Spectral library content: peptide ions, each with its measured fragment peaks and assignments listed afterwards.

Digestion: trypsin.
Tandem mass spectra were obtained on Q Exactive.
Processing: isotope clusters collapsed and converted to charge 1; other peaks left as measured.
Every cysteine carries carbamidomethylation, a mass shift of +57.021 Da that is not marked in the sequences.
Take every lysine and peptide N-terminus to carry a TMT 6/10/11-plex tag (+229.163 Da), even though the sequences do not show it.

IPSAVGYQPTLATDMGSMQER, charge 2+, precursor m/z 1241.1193
mz=136.076; RelativeIntensity=2; ann=imm(Y)
mz=137.798; RelativeIntensity=1
mz=158.093; RelativeIntensity=1; ann=y1-NH3
mz=167.082; RelativeIntensity=3; ann=int PS-H2O
mz=173.150; RelativeIntensity=4
mz=175.119; RelativeIntensity=8; ann=y1
mz=175.156; RelativeIntensity=1
mz=176.160; RelativeIntensity=3
mz=185.092; RelativeIntensity=3; ann=int PS
mz=186.153; RelativeIntensity=2
mz=188.160; RelativeIntensity=5
mz=199.107; RelativeIntensity=2; ann=int PT
mz=201.123; RelativeIntensity=1
mz=229.167; RelativeIntensity=3
mz=229.186; RelativeIntensity=3
mz=230.170; RelativeIntensity=100; ann=tag ion
mz=238.119; RelativeIntensity=5; ann=int PSA-H2O
mz=256.129; RelativeIntensity=9; ann=int PSA
mz=294.181; RelativeIntensity=1
mz=315.259; RelativeIntensity=48; ann=a1
mz=327.203; RelativeIntensity=3
mz=343.254; RelativeIntensity=44; ann=b1
mz=355.198; RelativeIntensity=2; ann=int PSAV
mz=395.229; RelativeIntensity=2
mz=398.314; RelativeIntensity=1
mz=432.219; RelativeIntensity=1; ann=y3
mz=460.160; RelativeIntensity=1
mz=463.233; RelativeIntensity=1
mz=476.213; RelativeIntensity=1
mz=527.339; RelativeIntensity=4; ann=b3
mz=547.287; RelativeIntensity=3
mz=570.380; RelativeIntensity=6; ann=a4
mz=575.282; RelativeIntensity=2; ann=int PSAVGY
mz=581.586; RelativeIntensity=1
mz=598.377; RelativeIntensity=9; ann=b4
mz=696.767; RelativeIntensity=2
mz=697.445; RelativeIntensity=2; ann=b5
mz=707.312; RelativeIntensity=3; ann=y6
mz=754.467; RelativeIntensity=7; ann=b6
mz=838.354; RelativeIntensity=21; ann=y7
mz=889.533; RelativeIntensity=2; ann=a7
mz=917.529; RelativeIntensity=3; ann=b7
mz=953.379; RelativeIntensity=1; ann=y8
mz=1045.585; RelativeIntensity=4; ann=b8
mz=1054.426; RelativeIntensity=2; ann=y9
mz=1087.712; RelativeIntensity=1
mz=1125.465; RelativeIntensity=2; ann=y10
mz=1436.650; RelativeIntensity=12; ann=y13
mz=1564.700; RelativeIntensity=2; ann=y14
mz=1784.789; RelativeIntensity=3; ann=y16
mz=1940.832; RelativeIntensity=1
mz=2138.970; RelativeIntensity=5; ann=y20
mz=2210.877; RelativeIntensity=1
Confidence: 0.99

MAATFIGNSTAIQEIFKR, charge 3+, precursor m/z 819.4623
mz=120.081; RelativeIntensity=46; ann=imm(F)
mz=136.076; RelativeIntensity=28
mz=141.102; RelativeIntensity=4
mz=155.082; RelativeIntensity=4
mz=158.093; RelativeIntensity=5; ann=y1-NH3
mz=159.092; RelativeIntensity=11
mz=169.134; RelativeIntensity=5
mz=173.150; RelativeIntensity=6
mz=175.119; RelativeIntensity=26; ann=y1
mz=176.160; RelativeIntensity=8
mz=183.149; RelativeIntensity=5
mz=185.092; RelativeIntensity=6
mz=186.153; RelativeIntensity=5
mz=188.160; RelativeIntensity=8
mz=201.124; RelativeIntensity=5
mz=213.087; RelativeIntensity=9
mz=226.119; RelativeIntensity=7
mz=227.103; RelativeIntensity=5
mz=229.167; RelativeIntensity=4
mz=230.170; RelativeIntensity=100; ann=tag ion
mz=248.181; RelativeIntensity=55
mz=258.106; RelativeIntensity=4
mz=288.203; RelativeIntensity=6
mz=315.260; RelativeIntensity=4
mz=333.216; RelativeIntensity=6; ann=a1
mz=343.255; RelativeIntensity=7
mz=345.197; RelativeIntensity=5
mz=361.211; RelativeIntensity=11; ann=b1
mz=376.276; RelativeIntensity=46
mz=433.297; RelativeIntensity=9
mz=444.299; RelativeIntensity=4
mz=447.313; RelativeIntensity=7
mz=458.281; RelativeIntensity=4
mz=463.308; RelativeIntensity=9
mz=473.331; RelativeIntensity=11
mz=487.271; RelativeIntensity=5
mz=489.360; RelativeIntensity=10
mz=503.285; RelativeIntensity=11; ann=b3
mz=505.317; RelativeIntensity=4
mz=580.365; RelativeIntensity=7
mz=586.322; RelativeIntensity=4; ann=b4-H2O
mz=600.367; RelativeIntensity=4
mz=604.333; RelativeIntensity=17; ann=b4
mz=605.353; RelativeIntensity=3
mz=733.389; RelativeIntensity=6; ann=b5-H2O
mz=751.402; RelativeIntensity=24; ann=b5
mz=792.530; RelativeIntensity=8; ann=y4
mz=795.420; RelativeIntensity=4
mz=861.462; RelativeIntensity=3
mz=862.460; RelativeIntensity=4
mz=863.488; RelativeIntensity=14
mz=890.508; RelativeIntensity=4
mz=904.472; RelativeIntensity=6
mz=921.508; RelativeIntensity=4; ann=b7
mz=921.572; RelativeIntensity=4; ann=y5
mz=1049.634; RelativeIntensity=5; ann=y6
mz=1118.604; RelativeIntensity=4
mz=1162.714; RelativeIntensity=4; ann=y7
mz=1233.752; RelativeIntensity=5; ann=y8
mz=1414.752; RelativeIntensity=5
mz=1592.896; RelativeIntensity=9; ann=y12
mz=2298.243; RelativeIntensity=4
mz=2300.246; RelativeIntensity=6
mz=2455.375; RelativeIntensity=18
Confidence: 0.99